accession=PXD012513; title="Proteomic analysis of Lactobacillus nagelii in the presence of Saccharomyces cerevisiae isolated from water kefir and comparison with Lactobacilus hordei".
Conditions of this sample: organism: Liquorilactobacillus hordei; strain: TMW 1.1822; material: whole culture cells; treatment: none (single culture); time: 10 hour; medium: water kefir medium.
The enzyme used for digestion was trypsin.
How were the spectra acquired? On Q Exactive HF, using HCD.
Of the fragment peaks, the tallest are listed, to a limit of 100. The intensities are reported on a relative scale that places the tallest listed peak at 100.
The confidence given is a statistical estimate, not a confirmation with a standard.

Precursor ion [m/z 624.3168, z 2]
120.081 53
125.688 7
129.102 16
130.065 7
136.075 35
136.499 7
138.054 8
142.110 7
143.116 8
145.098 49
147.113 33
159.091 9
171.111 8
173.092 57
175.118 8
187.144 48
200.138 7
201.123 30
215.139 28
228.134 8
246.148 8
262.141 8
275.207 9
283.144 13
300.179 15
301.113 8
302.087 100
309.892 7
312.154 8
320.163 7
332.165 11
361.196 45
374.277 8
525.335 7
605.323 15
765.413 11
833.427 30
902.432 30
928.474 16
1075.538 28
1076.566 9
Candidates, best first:
1. TAFYDFEVKK (99%)
Modifications: none; Molecular formula: C60H86N12O17; Theoretical neutral mass: 1246.6234 Da; Share of listed intensity explained: 39%; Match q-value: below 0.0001; From protein: DNA-3-methyladenine glycosylase (BSQ49_04595, A0A3Q8C9A7); Location: 57-66; Species: Liquorilactobacillus hordei; Residues the ladder does not order: T1-A2, D5-E7
Assignments:
147.113 → y1
275.207 → y2
374.277 → y3
765.413 → y6
928.474 → y7
1075.538 → y8
173.092 → b2
320.163 → b3
129.102 → y1-H2O
145.098 → a2
120.081 → F immonium
136.075 → Y immonium